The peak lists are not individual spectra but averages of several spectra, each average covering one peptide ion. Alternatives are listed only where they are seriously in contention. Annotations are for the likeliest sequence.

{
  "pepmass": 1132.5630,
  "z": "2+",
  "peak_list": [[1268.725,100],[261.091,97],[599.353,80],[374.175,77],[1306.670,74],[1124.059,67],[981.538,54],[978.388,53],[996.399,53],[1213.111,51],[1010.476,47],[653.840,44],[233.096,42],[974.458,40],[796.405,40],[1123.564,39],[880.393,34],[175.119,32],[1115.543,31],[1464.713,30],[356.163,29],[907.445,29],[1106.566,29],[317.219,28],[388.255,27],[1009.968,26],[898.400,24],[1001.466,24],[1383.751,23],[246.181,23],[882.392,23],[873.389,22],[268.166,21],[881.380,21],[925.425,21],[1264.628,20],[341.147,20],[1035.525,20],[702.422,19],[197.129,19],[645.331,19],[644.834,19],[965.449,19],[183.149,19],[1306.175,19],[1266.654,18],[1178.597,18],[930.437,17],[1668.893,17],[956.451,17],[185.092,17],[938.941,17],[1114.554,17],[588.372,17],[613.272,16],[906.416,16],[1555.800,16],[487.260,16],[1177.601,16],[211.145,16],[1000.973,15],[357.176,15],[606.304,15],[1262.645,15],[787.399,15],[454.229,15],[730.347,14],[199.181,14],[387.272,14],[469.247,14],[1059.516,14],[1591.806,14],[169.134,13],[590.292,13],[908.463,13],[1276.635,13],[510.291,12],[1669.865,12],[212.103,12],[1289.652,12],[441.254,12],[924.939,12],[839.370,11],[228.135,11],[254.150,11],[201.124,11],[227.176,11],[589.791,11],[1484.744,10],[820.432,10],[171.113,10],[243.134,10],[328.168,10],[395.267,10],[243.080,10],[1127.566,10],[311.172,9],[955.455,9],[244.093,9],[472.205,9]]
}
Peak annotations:
- 175.119: y1
- 606.304: y5
- 820.432: y7
- 1035.525: y9
- 1106.566: y10
- 1123.564: precursor-H2O++
- 1124.059: precursor-NH3++
- 1177.601: y11
- 1178.597: y11 iso1
- 1264.628: y12
- 1464.713: y14
Possible sequences:
1. AALDAASSIAESAAQSTITMQAR, probability 90%
Elemental formula: C92H158N28O36S; Explained intensity: 12%; Cleavages seen: 8 of 22; Order not shown by the fragments: A1-I9, A10-E11, Q15-S16, T17-I18, T19-A22

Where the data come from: Derived from Escherichia coli. These are HCD spectra.